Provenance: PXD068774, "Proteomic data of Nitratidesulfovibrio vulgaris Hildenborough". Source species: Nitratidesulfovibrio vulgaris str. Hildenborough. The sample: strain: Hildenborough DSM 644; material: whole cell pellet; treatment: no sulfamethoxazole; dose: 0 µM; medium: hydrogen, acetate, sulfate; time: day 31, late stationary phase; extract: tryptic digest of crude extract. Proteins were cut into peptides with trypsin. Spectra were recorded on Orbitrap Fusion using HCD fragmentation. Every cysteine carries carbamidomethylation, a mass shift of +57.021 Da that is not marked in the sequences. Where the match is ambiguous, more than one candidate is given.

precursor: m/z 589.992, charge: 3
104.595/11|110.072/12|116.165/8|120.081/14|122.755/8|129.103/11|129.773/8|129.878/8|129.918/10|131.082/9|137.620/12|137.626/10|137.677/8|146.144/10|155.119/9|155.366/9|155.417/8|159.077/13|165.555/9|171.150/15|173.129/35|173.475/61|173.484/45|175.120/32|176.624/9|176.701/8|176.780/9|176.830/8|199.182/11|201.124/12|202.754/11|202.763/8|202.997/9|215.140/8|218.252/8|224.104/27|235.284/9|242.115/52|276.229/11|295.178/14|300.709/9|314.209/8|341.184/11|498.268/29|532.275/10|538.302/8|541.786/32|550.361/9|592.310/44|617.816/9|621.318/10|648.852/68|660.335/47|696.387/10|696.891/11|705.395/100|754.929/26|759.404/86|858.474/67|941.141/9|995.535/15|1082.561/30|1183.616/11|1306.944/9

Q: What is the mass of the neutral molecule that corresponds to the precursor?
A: Evaluating 3 × (m/z − 1.00728) gives 1766.954 Da.

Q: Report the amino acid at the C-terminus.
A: R, that is, arginine.

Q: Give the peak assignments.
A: y1 at 175.12; y4 at 532.28; y5 at 660.34; y6 at 759.40; y7 at 858.47; y8 at 995.54; y8++ at 498.27; y9 at 1082.56; y9++ at 541.79; y10 at 1183.62; y10++ at 592.31; y11++ at 648.85; y12++ at 705.40; y13++ at 754.93; b2 at 159.08; y12-H2O++ at 696.39; b3-H2O at 242.12; b4-H2O at 341.18; a2 at 131.08; internal TV-CO at 173.13; internal TV at 201.12; internal LT at 215.14; internal TVL at 314.21; imm(H) at 110.07; y12-H2O++ iso1 at 696.89

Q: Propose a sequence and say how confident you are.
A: GTTVLLTSHVVQELDR - 99%

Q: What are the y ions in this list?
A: y1, y4, y5, y6, y7, y8, y9, y10, y11, y12 and y13.

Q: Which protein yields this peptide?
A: ABC transporter, ATP-binding protein (DVU_2380, Q729H1), residues 183 to 198.